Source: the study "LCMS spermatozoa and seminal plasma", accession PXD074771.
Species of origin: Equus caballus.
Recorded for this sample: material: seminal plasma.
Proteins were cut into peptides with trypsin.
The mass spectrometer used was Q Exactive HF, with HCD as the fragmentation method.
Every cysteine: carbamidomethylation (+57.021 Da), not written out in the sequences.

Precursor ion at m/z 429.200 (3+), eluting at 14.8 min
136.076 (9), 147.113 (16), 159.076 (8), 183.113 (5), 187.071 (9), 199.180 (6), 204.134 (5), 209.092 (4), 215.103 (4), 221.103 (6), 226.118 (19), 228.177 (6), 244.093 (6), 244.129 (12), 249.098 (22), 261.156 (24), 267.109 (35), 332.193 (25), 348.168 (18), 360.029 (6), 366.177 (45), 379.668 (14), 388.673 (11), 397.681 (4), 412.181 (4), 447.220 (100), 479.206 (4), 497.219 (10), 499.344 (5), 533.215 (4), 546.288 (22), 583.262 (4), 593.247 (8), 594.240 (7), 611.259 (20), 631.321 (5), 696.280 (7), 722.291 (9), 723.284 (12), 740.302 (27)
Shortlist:
1. EHVMNEVDANK (prob. 99%)
Calculated mass: 1284.5769 Da | Matched intensity: 77% | Bond coverage: 9 of 10 | Precursor neutral mass: 1284.578 Da
Fragment annotation: y4+ (447.220), b3+ (366.177), b2+ (267.109), b6+ (740.302), y3+ (332.193), y2+ (261.156), b2-H2O+ (249.098), y5+ (546.288), b5+ (611.259), b3-H2O+ (348.168), y1+ (147.113), y2-NH3+ (244.129), b4+ (497.219), DA internal (187.071), b6-H2O+ (722.291), b5-H2O+ (593.247), DA-CO internal (159.076), b5-NH3+ (594.240), NE internal (244.093), b4-H2O+ (479.206), VD internal (215.103), a5+ (583.262)